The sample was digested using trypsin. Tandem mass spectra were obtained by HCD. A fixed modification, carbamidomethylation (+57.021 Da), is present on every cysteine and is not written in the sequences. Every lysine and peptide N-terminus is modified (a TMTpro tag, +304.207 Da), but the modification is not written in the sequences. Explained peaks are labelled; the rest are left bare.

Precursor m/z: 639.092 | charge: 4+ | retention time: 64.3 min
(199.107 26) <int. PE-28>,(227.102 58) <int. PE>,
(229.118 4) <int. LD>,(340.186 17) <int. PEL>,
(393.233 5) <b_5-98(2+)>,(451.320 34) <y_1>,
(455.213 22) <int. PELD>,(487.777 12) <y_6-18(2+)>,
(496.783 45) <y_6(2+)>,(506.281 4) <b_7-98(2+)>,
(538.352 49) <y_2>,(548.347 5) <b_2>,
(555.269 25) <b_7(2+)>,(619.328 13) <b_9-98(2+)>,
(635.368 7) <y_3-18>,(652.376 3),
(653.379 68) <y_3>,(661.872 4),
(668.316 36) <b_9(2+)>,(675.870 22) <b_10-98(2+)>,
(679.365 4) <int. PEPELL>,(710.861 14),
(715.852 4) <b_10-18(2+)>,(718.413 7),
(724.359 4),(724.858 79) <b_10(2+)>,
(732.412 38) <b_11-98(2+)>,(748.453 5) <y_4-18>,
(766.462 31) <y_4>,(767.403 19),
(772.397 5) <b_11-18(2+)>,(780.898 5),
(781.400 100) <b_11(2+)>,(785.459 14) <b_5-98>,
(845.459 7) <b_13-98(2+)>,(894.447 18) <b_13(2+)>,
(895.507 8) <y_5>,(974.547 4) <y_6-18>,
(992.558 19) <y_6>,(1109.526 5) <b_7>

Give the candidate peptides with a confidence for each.
SRPAS[Phospho]PEPELLPELDSK
Chance of being right: 99%
Competing matches: n/a